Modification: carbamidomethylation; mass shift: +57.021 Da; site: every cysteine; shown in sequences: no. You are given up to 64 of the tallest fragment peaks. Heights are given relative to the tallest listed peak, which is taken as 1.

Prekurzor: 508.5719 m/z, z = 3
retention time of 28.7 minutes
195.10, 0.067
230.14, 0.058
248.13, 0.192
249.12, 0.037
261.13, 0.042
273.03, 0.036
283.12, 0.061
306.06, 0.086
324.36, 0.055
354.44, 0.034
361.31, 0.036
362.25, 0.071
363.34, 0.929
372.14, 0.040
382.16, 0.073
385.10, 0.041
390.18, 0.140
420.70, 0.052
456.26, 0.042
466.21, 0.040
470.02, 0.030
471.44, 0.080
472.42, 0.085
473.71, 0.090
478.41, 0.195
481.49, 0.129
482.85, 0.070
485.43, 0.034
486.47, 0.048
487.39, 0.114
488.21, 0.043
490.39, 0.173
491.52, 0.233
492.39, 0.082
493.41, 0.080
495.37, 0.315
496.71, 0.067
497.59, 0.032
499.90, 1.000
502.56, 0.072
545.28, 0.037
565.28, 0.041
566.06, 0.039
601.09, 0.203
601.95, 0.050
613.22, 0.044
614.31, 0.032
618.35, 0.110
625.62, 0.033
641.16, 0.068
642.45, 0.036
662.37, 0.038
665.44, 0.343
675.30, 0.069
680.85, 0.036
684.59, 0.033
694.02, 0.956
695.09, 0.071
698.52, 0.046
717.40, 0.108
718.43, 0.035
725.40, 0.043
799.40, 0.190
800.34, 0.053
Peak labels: 694.02 [y12++] | 363.34 [y5++] | 665.44 [y11++] | 601.09 [y10++] | 799.40 [b8+] | 481.49 [b9++] | 306.06 [b3-H2O+] | 195.10 [b2+] | 800.34 [b8+ M+1] | 420.70 [y6++] | 613.22 [b6+] | 725.40 [y5+] | 565.28 [y9++] | 466.21 [b5+]
Potential peptides: {"HGEAAFADYCARR": "secure, 99%"}
Formula: C64H94N22O20S
Matched intensity: 41%
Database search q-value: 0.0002
Observed mass: 1522.694 Da

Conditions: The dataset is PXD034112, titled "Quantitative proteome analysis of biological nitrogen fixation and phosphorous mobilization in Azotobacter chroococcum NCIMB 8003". Enzymatic digestion was performed using trypsin. Mass spectrometer Orbitrap Fusion, fragmentation CID. Low-resolution MS/MS; allow 0.5 m/z on fragment masses.